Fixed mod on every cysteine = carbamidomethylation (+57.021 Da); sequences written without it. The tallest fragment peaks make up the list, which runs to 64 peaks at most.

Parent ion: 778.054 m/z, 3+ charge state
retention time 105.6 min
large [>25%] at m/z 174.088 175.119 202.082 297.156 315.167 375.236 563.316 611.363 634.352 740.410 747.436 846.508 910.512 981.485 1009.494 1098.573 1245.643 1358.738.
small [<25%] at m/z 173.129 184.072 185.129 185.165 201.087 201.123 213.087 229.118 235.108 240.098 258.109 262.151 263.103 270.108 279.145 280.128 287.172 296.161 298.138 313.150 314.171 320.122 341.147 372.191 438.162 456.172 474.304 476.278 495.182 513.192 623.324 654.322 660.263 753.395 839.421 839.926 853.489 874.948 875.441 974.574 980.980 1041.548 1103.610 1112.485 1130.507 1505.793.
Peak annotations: 1245.643 y11, 202.082 b2, 1098.573 y10, 910.512 y8, 315.167 b3, 174.088 a2, 297.156 b3-H2O, 375.236 y3, 611.363 y5, 175.119 y1, 981.485 y18^2+ 13C, 740.410 y6, 1358.738 y12, 1009.494 y19^2+, 262.151 y2, 270.108 int. GPD, 623.324 y11^2+, 980.980 y18^2+, 298.138 b3-NH3, 213.087 int. PD, 456.172 int. PDAGD, 839.926 y15^2+ 13C, 173.129 int. SL-CO, 1505.793 y13, 372.191 b4, 201.123 int. SL, 1041.548 y9, 184.072 b2-H2O, 320.122 int. GDF, 874.948 y16^2+, 839.421 y15^2+, 474.304 y4, 341.147 int. GPDA, 853.489 y7, 753.395 y13^2+, 263.103 int. DF, 235.108 int. DF-CO, 287.172 a3
First choice: NSLGPDAGDFIFGMGIEHVLSR, 0.99
Formula: C103H158N28O32S | Bond coverage: 18 of 21 | Protein: Amidase family protein (MXAN_2852, Q1D8G0) | Protein's organism: Myxococcus xanthus

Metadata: The sample comes from Myxococcus xanthus DK 1622. The sample: strain: DK1622 derivative. Protein cleavage by trypsin. The mass spectrometer used for acquisition was Q Exactive.